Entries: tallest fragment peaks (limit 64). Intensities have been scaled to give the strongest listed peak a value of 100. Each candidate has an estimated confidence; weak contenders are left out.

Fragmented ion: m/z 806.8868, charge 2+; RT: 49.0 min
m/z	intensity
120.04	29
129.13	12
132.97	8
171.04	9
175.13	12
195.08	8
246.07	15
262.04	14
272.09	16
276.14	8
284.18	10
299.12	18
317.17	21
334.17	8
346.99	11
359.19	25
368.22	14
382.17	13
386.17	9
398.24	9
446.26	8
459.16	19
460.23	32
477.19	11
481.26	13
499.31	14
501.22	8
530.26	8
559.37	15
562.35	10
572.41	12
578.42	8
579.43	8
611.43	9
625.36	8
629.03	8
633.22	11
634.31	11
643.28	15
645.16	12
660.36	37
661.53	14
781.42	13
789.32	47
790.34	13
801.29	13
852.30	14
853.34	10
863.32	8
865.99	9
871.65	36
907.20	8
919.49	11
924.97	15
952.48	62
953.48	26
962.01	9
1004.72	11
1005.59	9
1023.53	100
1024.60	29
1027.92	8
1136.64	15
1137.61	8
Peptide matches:
1. SGATC[Carbamidomethyl]IAYETVTSPR (confident)
Modified residues: carbamidomethylation on C5 | Elemental formula: C67H109N19O25S | Calculated mass: 1611.7563 Da | Bond coverage: 11 of 14 | Observed mass: 1611.759 Da
Peak annotations:
y1 175.13
y2 272.09
y3 359.19
y4 460.23
y5 559.37
y6 660.36
y7 789.32
y8 952.48
y9 1023.53
y10 1136.64
b4 317.17
b5 477.19
b4-H2O 299.12
b5-H2O 459.16
b7-H2O 643.28
a6 562.35
y6 M+1 661.53
y7 M+1 790.34
y9 M+1 1024.60
y10 M+1 1137.61

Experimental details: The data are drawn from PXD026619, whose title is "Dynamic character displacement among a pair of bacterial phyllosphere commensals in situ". Species in the dataset: Rhizobium sp. Leaf68 and Sphingomonas sp. Leaf257. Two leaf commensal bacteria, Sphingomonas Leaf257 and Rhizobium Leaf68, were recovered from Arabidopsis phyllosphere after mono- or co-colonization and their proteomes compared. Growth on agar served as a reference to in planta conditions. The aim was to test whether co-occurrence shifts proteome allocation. Proteolytic enzyme: trypsin. The measurements used Orbitrap Fusion as the mass spectrometer and HCD for fragmentation. Fragment masses are of low resolution, good to about 0.5 m/z.